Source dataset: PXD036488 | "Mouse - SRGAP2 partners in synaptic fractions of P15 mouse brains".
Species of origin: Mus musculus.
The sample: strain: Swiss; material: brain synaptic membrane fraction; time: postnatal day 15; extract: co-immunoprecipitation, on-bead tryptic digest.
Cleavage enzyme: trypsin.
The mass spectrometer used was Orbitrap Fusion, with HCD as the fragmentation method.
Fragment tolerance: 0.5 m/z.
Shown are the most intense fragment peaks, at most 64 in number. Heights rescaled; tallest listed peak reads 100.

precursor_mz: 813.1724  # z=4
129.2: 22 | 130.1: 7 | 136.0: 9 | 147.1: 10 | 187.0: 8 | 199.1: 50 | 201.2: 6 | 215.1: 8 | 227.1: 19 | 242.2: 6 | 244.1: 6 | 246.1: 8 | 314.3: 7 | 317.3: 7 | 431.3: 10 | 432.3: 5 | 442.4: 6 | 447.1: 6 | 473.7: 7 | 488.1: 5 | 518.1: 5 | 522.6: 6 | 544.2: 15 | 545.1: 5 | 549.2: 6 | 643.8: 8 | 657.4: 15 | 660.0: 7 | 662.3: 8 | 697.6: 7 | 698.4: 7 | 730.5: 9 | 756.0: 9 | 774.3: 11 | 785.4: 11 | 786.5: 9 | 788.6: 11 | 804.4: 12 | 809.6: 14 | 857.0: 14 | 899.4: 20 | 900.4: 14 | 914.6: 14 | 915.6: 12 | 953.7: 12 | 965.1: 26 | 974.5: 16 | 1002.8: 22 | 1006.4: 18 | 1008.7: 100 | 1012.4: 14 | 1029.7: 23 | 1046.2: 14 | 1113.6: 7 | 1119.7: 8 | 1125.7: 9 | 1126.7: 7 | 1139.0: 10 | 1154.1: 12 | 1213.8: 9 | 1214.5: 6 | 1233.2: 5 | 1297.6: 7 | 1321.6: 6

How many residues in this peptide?
The peptide is 28 residues long.

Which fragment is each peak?
147.1 [y1 +K], 246.1 [y2 +V], 317.3 [y3 +A], 431.3 [y4 +N], 544.2 [y5 +L], 657.4 [y6 +I], 785.4 [y7 +Q], 899.4 [y8 +N], 1012.4 [y9 +L], 1125.7 [y10 +L], 756.0 [y13^2 +EKQ], 857.0 [y15^2 +SD], 914.6 [y16^2 +D], 965.1 [y17^2 +T], 643.8 [y17^3], 1029.7 [y18^2 +E], 730.5 [y19^3 +M], 1139.0 [y20^2 +S], 1008.7 [y26^3], 1046.2 [y27^3 +L], 227.1 [b2 +LL], 314.3 [b3 +S], 974.5 [b8], 1321.6 [b11 +SME], 1119.7 [b19^2], 1233.2 [b21^2 +LN], 199.1 [a2], 545.1 [y5+i], 900.4 [y8+i], 1126.7 [y10+i]

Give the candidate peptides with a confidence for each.
LLSEERFVSMETDSDEKQLLNQILNAVK
Confidence: very strong